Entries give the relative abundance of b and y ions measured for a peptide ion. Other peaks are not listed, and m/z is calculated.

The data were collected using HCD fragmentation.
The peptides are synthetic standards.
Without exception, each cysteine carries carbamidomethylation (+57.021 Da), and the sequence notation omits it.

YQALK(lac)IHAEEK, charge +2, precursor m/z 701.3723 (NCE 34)
147.113|11 [y1]
276.155|11 [y2]
292.129|79 [b2]
363.166|46 [b3]
405.198|5 [y3]
476.235|28 [y4]
520.293|29 [y8^2]
555.811|6 [y9^2]
613.294|50 [y5]
676.366|6 [b5]
726.378|40 [y6]
926.494|47 [y7]
926.509|47 [b7]
1039.578|32 [y8]
1110.615|100 [y9]
1126.589|6 [b9]

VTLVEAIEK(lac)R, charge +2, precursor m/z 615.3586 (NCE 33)
175.119|31 [y1]
201.123|36 [b2]
314.207|15 [b3]
375.235|22 [y2]
413.276|2 [b4]
458.759|2 [y7^2]
504.278|18 [y3]
613.356|2 [b6]
617.362|27 [y4]
688.399|48 [y5]
817.441|100 [y6]
916.510|60 [y7]
1029.594|34 [y8]
1130.642|10 [y9]

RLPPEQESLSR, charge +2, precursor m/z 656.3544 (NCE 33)
175.119|54 [y1]
262.151|3 [y2]
270.192|19 [b2]
361.203|3 [b6^2]
375.235|2 [y3]
462.267|20 [y4]
469.241|3 [b8^2]
521.762|27 [y9^2]
593.341|9 [b5]
719.368|7 [y6]
721.399|3 [b6]
850.442|10 [b7]
937.474|8 [b8]
945.464|100 [y8]
1042.516|55 [y9]
1050.558|4 [b9]
1137.590|9 [b10]
1155.600|19 [y10]

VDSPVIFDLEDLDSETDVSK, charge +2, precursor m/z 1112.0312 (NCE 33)
147.113|18 [y1]
215.103|33 [b2]
234.145|48 [y2]
302.135|32 [b3]
333.213|33 [y3]
399.187|100 [b4]
448.240|30 [y4]
498.256|53 [b5]
549.288|62 [y5]
611.340|18 [b6]
678.330|18 [y6]
765.362|75 [y7]
880.389|41 [y8]
993.474|43 [y9]
1108.500|42 [y10]
1237.543|36 [y11]
1350.627|36 [y12]
1465.654|48 [y13]
1612.722|62 [y14]
1725.807|21 [y15]

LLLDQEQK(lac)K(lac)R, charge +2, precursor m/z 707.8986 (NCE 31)
175.119|33 [y1]
227.175|100 [b2]
340.259|7 [b3]
375.235|27 [y2]
455.286|6 [b4]
480.759|4 [y6^2]
538.273|4 [y7^2]
575.351|23 [y3]
583.345|3 [b5]
594.815|10 [y8^2]
651.357|3 [y9^2]
703.410|26 [y4]
712.388|2 [b6]
832.452|34 [y5]
840.446|1 [b7]
960.511|31 [y6]
1075.538|67 [y7]
1188.622|50 [y8]
1301.706|4 [y9]

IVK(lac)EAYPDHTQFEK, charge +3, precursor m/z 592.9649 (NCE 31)
147.113|30 [y1]
213.160|38 [b2]
276.155|9 [y2]
307.181|1 [b5^2]
395.198|11 [y6^2]
413.276|18 [b3]
423.224|13 [y3]
437.239|1 [b7^2]
452.712|3 [y7^2]
501.238|50 [y8^2]
542.318|10 [b4]
551.282|12 [y4]
582.770|16 [y9^2]
613.356|3 [b5]
613.806|1 [b10^2]
618.288|12 [y10^2]
652.330|15 [y5]
677.836|1 [b11^2]
682.810|16 [y11^2]
776.419|1 [b6]
782.868|47 [y12^2]
789.389|22 [y6]
832.402|14 [y13^2]
904.416|8 [y7]
1001.469|100 [y8]
1164.532|12 [y9]
1235.569|18 [y10]
1364.612|12 [y11]

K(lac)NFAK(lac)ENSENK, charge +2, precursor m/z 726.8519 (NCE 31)
147.113|11 [y1]
261.156|24 [y2]
315.166|100 [b2]
367.198|2 [b5^2]
390.198|4 [y3]
460.720|3 [y7^2]
462.235|46 [b3]
477.230|19 [y4]
488.740|1 [b7^2]
533.272|19 [b4]
569.772|2 [y9^2]
591.273|17 [y5]
720.316|50 [y6]
733.388|4 [b5]
920.432|31 [y7]
976.473|1 [b7]
991.469|20 [y8]
1138.537|5 [y9]
1252.580|1 [y10]

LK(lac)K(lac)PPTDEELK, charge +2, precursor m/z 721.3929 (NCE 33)
147.113|4 [y1]
260.197|6 [y2]
314.207|37 [b2]
389.239|1 [y3]
416.208|1 [y7^2]
464.735|5 [y8^2]
514.324|21 [b3]
518.282|4 [y4]
564.793|2 [y9^2]
633.309|1 [y5]
664.851|1 [y10^2]
734.357|2 [y6]
831.409|17 [y7]
928.462|100 [y8]
1128.578|22 [y9]

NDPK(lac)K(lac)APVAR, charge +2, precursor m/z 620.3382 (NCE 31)
175.119|9 [y1]
230.077|14 [b2]
246.156|5 [y2]
327.130|5 [b3]
345.224|1 [y3]
357.219|1 [y6^2]
442.277|22 [y4]
457.277|4 [y7^2]
505.803|100 [y8^2]
513.314|31 [y5]
527.246|2 [b4]
563.317|2 [y9^2]
713.430|25 [y6]
727.362|2 [b5]
798.399|2 [b6]
913.547|8 [y7]
1010.599|30 [y8]
1065.557|1 [b9]
1125.626|1 [y9]

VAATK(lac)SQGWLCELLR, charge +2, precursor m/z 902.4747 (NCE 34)
171.113|68 [b2]
175.119|66 [y1]
242.150|42 [b3]
288.203|100 [y2]
343.198|10 [b4]
401.287|31 [y3]
530.330|18 [y4]
543.314|12 [b5]
630.346|4 [b6]
1046.545|44 [y8]

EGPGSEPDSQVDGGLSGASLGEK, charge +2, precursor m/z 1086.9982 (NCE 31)
147.113|44 [y1]
276.155|20 [y2]
333.177|69 [y3]
341.146|5 [b4]
428.178|25 [b5]
446.261|18 [y4]
533.293|35 [y5]
557.220|28 [b6]
604.330|9 [y6]
661.352|20 [y7]
748.384|50 [y8]
769.300|2 [b8]
808.892|71 [y17^2]
856.332|6 [b9]
861.468|9 [y9]
918.489|8 [y10]
945.440|3 [y20^2]
975.511|89 [y11]
993.966|19 [y21^2]
1022.477|10 [y22^2]
1083.459|13 [b11]
1090.537|45 [y12]
1189.606|28 [y13]
1198.486|8 [b12]
1317.664|14 [y14]
1404.697|9 [y15]
1616.776|100 [y17]
1640.703|1 [b18]
1745.819|4 [y18]

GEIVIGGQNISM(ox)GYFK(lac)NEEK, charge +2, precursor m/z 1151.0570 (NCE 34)
147.113|10 [y1]
187.071|26 [b2]
276.155|7 [y2]
300.155|100 [b3]
399.224|40 [b4]
512.308|7 [b5]
519.241|20 [y4]
719.357|23 [y5]
866.425|23 [y6]
1086.510|17 [y8]
1233.546|9 [y9]
1320.578|22 [y10]

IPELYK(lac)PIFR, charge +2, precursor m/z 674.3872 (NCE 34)
175.119|35 [y1]
211.144|16 [b2]
322.187|7 [y2]
340.187|43 [b3]
435.271|7 [y3]
448.255|4 [y6^2]
453.271|5 [b4]
532.324|71 [y4]
617.845|41 [y9^2]
732.440|45 [y5]
895.504|100 [y6]
1008.588|81 [y7]
1137.630|65 [y8]
1234.683|31 [y9]

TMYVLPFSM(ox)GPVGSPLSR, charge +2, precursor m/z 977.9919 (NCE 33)
175.119|9 [y1]
233.095|61 [b2]
262.151|3 [y2]
396.159|100 [b3]
472.288|21 [y4]
495.227|25 [b4]
559.320|6 [y5]
608.311|3 [b5]
616.341|17 [y6]
674.340|28 [y13^2]
715.410|3 [y7]
730.882|8 [y14^2]
812.462|15 [y8]
869.484|30 [y9]
1016.519|9 [y10]
1103.551|14 [y11]
1250.620|7 [y12]
1347.673|97 [y13]
1460.757|16 [y14]